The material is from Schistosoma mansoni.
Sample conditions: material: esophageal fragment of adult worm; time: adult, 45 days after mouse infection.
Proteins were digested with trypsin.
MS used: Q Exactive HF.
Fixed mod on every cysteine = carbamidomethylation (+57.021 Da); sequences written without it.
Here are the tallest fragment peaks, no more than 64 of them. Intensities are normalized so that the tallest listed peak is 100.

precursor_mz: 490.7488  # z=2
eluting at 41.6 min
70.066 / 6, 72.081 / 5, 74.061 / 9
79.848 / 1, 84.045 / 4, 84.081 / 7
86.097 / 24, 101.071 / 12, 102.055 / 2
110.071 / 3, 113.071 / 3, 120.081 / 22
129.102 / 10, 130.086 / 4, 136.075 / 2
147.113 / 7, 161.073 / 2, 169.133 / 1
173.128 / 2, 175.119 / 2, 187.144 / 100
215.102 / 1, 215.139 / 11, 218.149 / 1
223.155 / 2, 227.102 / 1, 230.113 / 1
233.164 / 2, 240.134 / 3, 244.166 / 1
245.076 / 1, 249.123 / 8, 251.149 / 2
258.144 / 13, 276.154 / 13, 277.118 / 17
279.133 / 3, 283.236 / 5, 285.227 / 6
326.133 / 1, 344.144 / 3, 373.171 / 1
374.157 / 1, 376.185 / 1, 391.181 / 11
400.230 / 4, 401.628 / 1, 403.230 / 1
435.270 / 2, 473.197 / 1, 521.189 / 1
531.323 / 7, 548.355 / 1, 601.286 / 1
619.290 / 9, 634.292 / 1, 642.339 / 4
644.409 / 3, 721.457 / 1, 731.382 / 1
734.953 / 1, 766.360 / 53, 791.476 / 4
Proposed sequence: TIFEVDEK
Conf.: 99%
Mods: none
Elemental formula: C44H69N9O16
Theoretical neutral mass: 979.4862 Da
Share of listed intensity explained: 78%
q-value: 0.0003
Taxon: Schistosoma mansoni
Measured neutral mass: 979.483 Da
Assignments: immonium V 72.08, a1+ 74.06, immonium E-H2O 84.05, immonium K-NH3 84.08, immonium L/I 86.10, immonium E 102.06, immonium F 120.08, y1-H2O+ 129.10, y1-NH3+ 130.09, y1+ 147.11, a2+ 187.14, int(VD) 215.10, b2+ 215.14, int(DE) 245.08, int(FE-CO) 249.12, y2-H2O+ 258.14, y2+ 276.15, int(FE) 277.12, int(EVD-H2O) 326.13, int(EVD) 344.14, y3-H2O+ 373.17, y3-NH3+ 374.16, int(FEV) 376.19, y3+ 391.18, y5-H2O+ 601.29, y5+ 619.29, y6+ 766.36